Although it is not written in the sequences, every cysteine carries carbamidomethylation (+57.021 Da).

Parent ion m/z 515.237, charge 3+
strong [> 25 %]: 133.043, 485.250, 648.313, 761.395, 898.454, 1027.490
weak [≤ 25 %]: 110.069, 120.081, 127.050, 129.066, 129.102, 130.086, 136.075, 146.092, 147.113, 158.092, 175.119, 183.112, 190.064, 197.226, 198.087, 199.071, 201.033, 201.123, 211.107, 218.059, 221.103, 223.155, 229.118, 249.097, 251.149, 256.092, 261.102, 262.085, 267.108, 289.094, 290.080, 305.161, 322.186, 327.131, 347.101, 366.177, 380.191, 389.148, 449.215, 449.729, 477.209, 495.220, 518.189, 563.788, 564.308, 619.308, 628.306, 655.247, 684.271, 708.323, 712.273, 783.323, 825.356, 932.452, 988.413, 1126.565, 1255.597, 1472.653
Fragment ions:
| m/z | ion |
|---|---|
| 175.119 | y1 |
| 322.186 | y2 |
| 485.250 | y3 |
| 648.313 | y4 |
| 761.395 | y5 |
| 898.454 | y6 |
| 449.729 | y6(2+) |
| 1027.490 | y7 |
| 1126.565 | y8 |
| 563.788 | y8(2+) |
| 1255.597 | y9 |
| 628.306 | y9(2+) |
| 708.323 | y10(2+) |
| 1472.653 | y11 |
| 129.066 | b2 |
| 289.094 | b3 |
| 158.092 | y1-NH3 |
| 305.161 | y2-NH3 |
| 619.308 | y9-H2O(2+) |
| 261.102 | a3 |
| 190.064 | internal GC-CO |
| 201.123 | internal EV-CO |
| 211.107 | internal EV-H2O |
| 218.059 | internal GC |
| 223.155 | internal HI-CO |
| 229.118 | internal EV |
| 249.097 | internal EH-H2O |
| 251.149 | internal HI |
| 262.085 | internal CE-CO |
| 267.108 | internal EH |
| 290.080 | internal CE |
| 327.131 | internal YY |
| 347.101 | internal GCE |
| 366.177 | internal VEH |
| 380.191 | internal EHI |
| 389.148 | internal CEV |
| 495.220 | internal EVEH |
| 518.189 | internal CEVE |
| 110.069 | imm. H |
| 120.081 | imm. F |
| 133.043 | imm. C(cam) |
| 136.075 | imm. Y |
Assignment: AGCEVEHIYYFR
Match probability: 99%
Mods: only the fixed ones; Molecular formula: C70H98N18O20S; Bond coverage: 11 of 11; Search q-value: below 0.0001; Organism: Sordaria macrospora; Precursor neutral mass: 1542.689 Da

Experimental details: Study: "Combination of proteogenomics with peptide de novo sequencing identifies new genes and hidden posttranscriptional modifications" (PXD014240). Species: Sordaria macrospora. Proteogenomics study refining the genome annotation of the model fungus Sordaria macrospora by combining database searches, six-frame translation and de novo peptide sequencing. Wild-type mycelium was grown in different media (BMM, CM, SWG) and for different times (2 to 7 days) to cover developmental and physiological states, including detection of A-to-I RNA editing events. The sample: strain: R19027 (wild type); genotype: wild type; genome: PRJNA391581; material: mycelium; time: 7 days; medium: BMM liquid medium; method: trypsin digestion, pH 8. Digestion: trypsin.